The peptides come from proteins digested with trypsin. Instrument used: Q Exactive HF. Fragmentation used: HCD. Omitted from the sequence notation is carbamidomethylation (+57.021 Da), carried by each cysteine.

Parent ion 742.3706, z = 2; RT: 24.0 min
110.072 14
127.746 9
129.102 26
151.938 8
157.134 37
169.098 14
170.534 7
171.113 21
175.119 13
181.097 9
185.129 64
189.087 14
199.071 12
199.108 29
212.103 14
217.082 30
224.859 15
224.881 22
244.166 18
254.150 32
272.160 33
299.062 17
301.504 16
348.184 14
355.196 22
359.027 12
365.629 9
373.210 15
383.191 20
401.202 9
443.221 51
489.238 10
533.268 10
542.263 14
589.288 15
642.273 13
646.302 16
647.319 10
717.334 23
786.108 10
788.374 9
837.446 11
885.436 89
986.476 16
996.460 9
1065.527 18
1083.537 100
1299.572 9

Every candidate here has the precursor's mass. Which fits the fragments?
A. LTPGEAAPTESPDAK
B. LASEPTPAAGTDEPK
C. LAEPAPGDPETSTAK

LASEPTPAAGTDEPK, candidate B. Count of matched b and y ions: 2 for A, 14 for B and 1 for C.

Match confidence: high
What each peak is:
y1-18: 129.10
a2: 157.13
internal PA: 169.10
internal PT-28: 171.11
internal PT-18: 181.10
b2: 185.13
internal SE-28: 189.09
internal SE-18: 199.07
internal PT: 199.11
internal SE: 217.08
y2: 244.17
b3-18: 254.15
b3: 272.16
y3-18: 355.20
y3: 373.21
b4-18: 383.19
b4: 401.20
y9^2: 443.22
y11-18^2: 533.27
y11^2: 542.26
y5: 589.29
y6: 646.30
y7: 717.33
y8: 788.37
y9: 885.44
y10: 986.48
y11-18: 1065.53
y11: 1083.54